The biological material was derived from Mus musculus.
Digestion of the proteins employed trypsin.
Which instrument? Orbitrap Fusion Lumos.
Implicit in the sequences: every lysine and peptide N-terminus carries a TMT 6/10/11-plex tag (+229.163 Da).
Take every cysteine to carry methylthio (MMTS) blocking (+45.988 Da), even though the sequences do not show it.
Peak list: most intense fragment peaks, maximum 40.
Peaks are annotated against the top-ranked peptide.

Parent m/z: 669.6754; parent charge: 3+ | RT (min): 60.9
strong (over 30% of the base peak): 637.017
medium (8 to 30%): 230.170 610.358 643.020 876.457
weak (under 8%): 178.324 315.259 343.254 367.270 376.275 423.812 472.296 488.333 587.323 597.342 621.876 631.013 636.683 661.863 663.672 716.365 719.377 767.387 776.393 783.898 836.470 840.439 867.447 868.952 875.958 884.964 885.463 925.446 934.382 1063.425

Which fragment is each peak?
tag ion at 230.170 | a1 at 315.259 | b1 at 343.254 | y2 2+ at 367.270 | y1 at 376.275 | y3 2+ at 423.812 | b2 at 472.296 | y4 2+ at 488.333 | b3 at 587.323 | y6-H3PO4 2+ at 597.342 | prec-H3PO4 3+ at 637.017 | y7-H3PO4 2+ at 661.863 | prec-H2O 3+ at 663.672 | b4 at 716.365 | y8-H3PO4 2+ at 719.377 | b9-H3PO4 2+ at 767.387 | y9-H3PO4 2+ at 783.898 | b6-H3PO4 at 934.382 | b7-H3PO4 at 1063.425

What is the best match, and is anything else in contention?
LEDECS[Phospho]ELKK (prob. 0.99)

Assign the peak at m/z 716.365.
At m/z 716.365 the ion is b4, which denotes the first 4 residues (LEDE), charge 1+.

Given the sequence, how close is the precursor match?
Theoretical m/z 669.6764; mass error -1.5 ppm.

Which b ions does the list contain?
b1, b2, b3 and b4.

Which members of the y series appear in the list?
y1, y2, y3 and y4.